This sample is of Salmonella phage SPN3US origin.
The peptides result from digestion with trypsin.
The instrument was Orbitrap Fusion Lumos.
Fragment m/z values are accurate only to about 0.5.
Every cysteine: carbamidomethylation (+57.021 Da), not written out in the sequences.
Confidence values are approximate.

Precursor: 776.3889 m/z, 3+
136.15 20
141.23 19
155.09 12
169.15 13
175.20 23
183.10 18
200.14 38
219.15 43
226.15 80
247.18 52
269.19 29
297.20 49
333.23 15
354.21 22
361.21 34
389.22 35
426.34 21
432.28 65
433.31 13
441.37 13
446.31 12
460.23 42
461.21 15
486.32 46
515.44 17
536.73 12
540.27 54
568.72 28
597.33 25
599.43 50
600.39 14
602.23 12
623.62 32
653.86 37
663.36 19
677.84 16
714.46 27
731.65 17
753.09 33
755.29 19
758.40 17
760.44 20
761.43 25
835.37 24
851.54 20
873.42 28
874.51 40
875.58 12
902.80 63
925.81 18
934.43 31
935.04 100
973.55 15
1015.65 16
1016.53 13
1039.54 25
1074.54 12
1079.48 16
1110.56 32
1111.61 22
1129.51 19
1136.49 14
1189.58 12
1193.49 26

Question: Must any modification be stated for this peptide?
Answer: Yes. Mods: oxidation on M10.

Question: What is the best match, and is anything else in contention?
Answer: APGAYPQQSM[+15.9949]AVASTHDLPTLR
Certainty: almost certain

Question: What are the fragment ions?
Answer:
175.20 y1 +R
389.22 y3 +TL
486.32 y4 +P
599.43 y5 +L
714.46 y6 +D
851.54 y7 +H
426.34 y7++
1039.54 y9 +ST
1110.56 y10 +A
934.43 y17++
623.62 y17+++
677.84 y18+++ +Y
753.09 y21+++ +PGA
169.15 b2 +AP
226.15 b3 +G
297.20 b4 +A
460.23 b5 +Y
141.23 a2
269.19 a4
432.28 a5
136.15 imm. Y
461.21 b5 13C
600.39 y5 13C
1111.61 y10 13C

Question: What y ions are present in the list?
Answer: y1, y3, y4, y5, y6, y7, y9, y10, y17, y18 and y21.